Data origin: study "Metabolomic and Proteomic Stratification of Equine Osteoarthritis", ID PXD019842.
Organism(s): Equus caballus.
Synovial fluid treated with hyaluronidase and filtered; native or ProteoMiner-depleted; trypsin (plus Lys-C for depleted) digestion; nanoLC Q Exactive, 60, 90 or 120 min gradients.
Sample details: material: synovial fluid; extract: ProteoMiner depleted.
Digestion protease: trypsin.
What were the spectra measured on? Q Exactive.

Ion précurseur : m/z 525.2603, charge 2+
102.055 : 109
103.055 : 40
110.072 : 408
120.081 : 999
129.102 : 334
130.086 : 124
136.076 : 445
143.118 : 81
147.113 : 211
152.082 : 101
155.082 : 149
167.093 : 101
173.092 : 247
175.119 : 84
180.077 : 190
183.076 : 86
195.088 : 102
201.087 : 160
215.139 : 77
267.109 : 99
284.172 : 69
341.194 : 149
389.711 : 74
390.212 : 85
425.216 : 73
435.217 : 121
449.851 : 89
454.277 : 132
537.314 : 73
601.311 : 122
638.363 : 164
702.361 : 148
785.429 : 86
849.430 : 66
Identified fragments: Imm-F at 120.081, Imm-H at 110.072, y1-H2O at 129.102, a2 at 173.092, y1 at 147.113, y6-CH4SO at 638.363, b2 at 201.087, y3 at 341.194, y6 at 702.361, y4 at 454.277, y1-NH3 at 130.086, y5 at 601.311, a1 at 102.055, int. GH at 195.088, int. GH-CO at 167.093, y7-CH4SO at 785.429, b2-H2O at 183.076, y7²⁺ at 425.216, y5-CH4SO at 537.314, y2 at 284.172, y7 at 849.430
ID: EAFTM(+15.99)IGHK
Probability correct: 99%
Alternatives: none
Modified residues: oxidation on M5 | Formula: C46H72N12O14S | Calculated mass: 1048.5012 Da | Backbone bonds with an ion: 7 of 8 | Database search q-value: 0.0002 | From protein: Complement factor H (CFH, F7E3H8) | Location: 729-737 | Organism: Equus caballus | Precursor neutral mass: 1048.506 Da